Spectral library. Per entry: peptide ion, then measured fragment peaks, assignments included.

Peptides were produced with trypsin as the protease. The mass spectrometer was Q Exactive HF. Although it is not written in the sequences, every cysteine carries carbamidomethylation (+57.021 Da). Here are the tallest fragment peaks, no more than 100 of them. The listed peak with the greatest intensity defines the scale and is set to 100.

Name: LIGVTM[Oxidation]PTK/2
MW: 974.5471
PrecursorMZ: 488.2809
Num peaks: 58
69.045 4
70.066 2 Imm-P
72.081 3 Imm-V
74.061 7 Imm-T
84.081 4 Imm-K-NH3
86.061 7
86.097 100 Imm-L/I
87.056 2
96.045 3
113.071 9
129.102 8 y1-H2O
130.086 4 y1-NH3
131.081 13
136.076 55
141.066 2
147.113 9 y1
159.077 7
171.113 1 internal IG
199.109 2 internal PT
199.180 53 a2
211.419 2
215.082 2
227.175 8 b2
229.118 2
230.077 6
237.123 4
240.134 3 internal GVT-H2O
243.076 2
248.161 2 y2
249.091 2 internal TM[Oxidation]
249.160 6
250.119 2
258.144 4 internal GVT
276.134 2
284.198 3 b3
304.130 3
310.175 5
327.203 4 y3-H2O
343.159 3
345.213 26 y3
387.169 2
408.197 2
424.218 4
428.250 3 y4-CH4SO
478.225 1
479.233 2
492.249 2 y4
523.225 2
529.297 3 y5-CH4SO
539.245 6
540.248 8
593.296 4 y5
652.329 5
653.333 9
685.387 24 y7-CH4SO
749.386 13 y7
798.467 2 y8-CH4SO
816.396 3
Assignment confidence: secure